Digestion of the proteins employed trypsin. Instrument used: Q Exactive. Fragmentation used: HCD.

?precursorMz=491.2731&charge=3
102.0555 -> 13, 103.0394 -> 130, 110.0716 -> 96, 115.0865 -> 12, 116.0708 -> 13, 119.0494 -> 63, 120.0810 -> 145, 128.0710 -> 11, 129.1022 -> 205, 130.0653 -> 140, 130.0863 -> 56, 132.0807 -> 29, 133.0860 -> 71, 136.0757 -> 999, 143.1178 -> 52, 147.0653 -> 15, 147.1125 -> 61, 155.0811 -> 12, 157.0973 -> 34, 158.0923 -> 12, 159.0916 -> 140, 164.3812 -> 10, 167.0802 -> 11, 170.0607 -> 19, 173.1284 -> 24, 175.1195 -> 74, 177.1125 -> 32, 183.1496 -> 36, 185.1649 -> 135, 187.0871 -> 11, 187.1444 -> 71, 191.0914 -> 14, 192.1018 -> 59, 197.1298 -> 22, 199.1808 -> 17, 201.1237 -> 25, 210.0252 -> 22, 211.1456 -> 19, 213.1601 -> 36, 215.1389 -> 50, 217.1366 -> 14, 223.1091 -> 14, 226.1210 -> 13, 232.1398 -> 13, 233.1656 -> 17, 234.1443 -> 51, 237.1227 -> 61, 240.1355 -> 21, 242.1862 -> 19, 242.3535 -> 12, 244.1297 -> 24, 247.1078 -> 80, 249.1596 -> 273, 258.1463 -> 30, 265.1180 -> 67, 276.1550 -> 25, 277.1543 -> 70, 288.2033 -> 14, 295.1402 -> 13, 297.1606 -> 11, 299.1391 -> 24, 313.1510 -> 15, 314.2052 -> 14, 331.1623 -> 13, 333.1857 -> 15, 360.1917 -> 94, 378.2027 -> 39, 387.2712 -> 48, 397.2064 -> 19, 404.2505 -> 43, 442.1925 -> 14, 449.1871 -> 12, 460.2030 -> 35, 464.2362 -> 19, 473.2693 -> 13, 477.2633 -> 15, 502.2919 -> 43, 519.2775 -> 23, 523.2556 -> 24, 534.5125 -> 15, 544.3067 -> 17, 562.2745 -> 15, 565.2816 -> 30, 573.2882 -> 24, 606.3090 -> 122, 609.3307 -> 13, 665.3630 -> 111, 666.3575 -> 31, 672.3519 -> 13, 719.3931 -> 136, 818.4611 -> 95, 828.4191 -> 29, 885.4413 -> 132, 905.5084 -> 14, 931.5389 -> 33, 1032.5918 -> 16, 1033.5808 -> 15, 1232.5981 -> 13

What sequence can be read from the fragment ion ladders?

Charge 3+ and m/z 491.2731 put the neutral mass of the precursor at 1470.797 Da.

y series, read from the C-terminus, beginning at water plus a proton (19.018):
y1 147.1125: +128.0947 = K
y2 276.1550: +129.0425 = E
y3 404.2505: +128.0955 = K
y4 519.2775: +115.0270 = D
y5 606.3090: +87.0315 = S
y6 719.3931: +113.0841 = L/I
y7 818.4611: +99.0680 = V
y8 931.5389: +113.0778 = L/I
y9 1032.5918: +101.0529 = T
Final y -> MH+: 439.21 = residues not identified by this step

Together the steps give {439.21}TLVLSDKEK, with each open stretch written as its mass. Read L as L or I.

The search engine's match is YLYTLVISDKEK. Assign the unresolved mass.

439.21 = YLY (calculated 439.211)
The whole peptide comes to 1470.797 Da, against 1470.797 measured.

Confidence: 0.99
Annotated peaks:
  102.0555 E immonium
  129.1022 y1-H2O
  130.0863 y1-NH3
  136.0757 Y immonium
  147.1125 y1
  249.1596 a2
  258.1463 y2-H2O
  276.1550 y2
  277.1543 b2
  313.1510 int(SDK-H2O)
  314.2052 int(TLV)
  331.1623 int(SDK)
  360.1917 int(LYT-H2O)
  378.2027 int(LYT)
  404.2505 y3
  460.2030 int(SDKE)
  519.2775 y4
  523.2556 b4-H2O
  606.3090 y5
  719.3931 y6
  818.4611 y7
  931.5389 y8
  1032.5918 y9